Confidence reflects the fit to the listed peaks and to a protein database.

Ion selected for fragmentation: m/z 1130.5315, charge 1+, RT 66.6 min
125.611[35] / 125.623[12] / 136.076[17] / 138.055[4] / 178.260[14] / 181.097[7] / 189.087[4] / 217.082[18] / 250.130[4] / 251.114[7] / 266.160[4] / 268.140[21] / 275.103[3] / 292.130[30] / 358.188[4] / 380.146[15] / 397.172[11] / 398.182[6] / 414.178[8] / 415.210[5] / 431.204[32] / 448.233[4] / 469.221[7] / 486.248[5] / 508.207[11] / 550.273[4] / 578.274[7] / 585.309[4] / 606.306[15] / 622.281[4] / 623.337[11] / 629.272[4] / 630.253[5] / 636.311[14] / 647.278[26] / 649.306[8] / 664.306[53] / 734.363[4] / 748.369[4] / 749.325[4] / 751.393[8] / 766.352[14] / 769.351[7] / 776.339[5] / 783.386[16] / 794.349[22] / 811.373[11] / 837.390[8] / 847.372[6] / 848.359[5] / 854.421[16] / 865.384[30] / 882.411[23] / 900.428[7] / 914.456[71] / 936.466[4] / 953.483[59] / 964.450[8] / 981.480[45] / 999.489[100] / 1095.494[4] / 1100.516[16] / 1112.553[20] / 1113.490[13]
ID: SEYQRFAVM
Match confidence: 0.99
Mods: none
Calculated mass: 1129.5226 Da
Matched intensity: 53%
Cleavages seen: 7 of 8
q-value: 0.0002
Source protein: Ribonucleoside-diphosphate reductase subunit M2 B (RRM2B, Q7LG56)
Stretches of unproven order: S1-E2
Annotated peaks: 914.456 is y7 | 953.483 is a8 | 664.306 is b5 | 981.480 is b8 | 292.130 is internal YQ | 865.384 is b7-NH3 | 647.278 is b5-NH3 | 882.411 is b7 | 794.349 is b6-NH3 | 217.082 is b2 | 136.076 is imm Y | 854.421 is a7 | 380.146 is b3 | 606.306 is y5-NH3 | 636.311 is a5 | 811.373 is b6 | 623.337 is y5 | 508.207 is b4 | 964.450 is b8-NH3 | 751.393 is y6 | 448.233 is internal YQR | 189.087 is a2 | 734.363 is y6-NH3

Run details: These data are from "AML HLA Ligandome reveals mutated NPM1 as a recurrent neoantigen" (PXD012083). The sample is from Homo sapiens. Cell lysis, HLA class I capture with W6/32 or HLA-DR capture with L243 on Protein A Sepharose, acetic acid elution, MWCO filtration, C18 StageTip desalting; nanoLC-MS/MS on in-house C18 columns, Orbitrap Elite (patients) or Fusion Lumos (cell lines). Sample details: clinical group: acute myeloid leukemia; extract: HLA-bound peptides (immunoprecipitation). No enzymatic digestion preceded the measurement of these peptides. Fragmentation | HCD.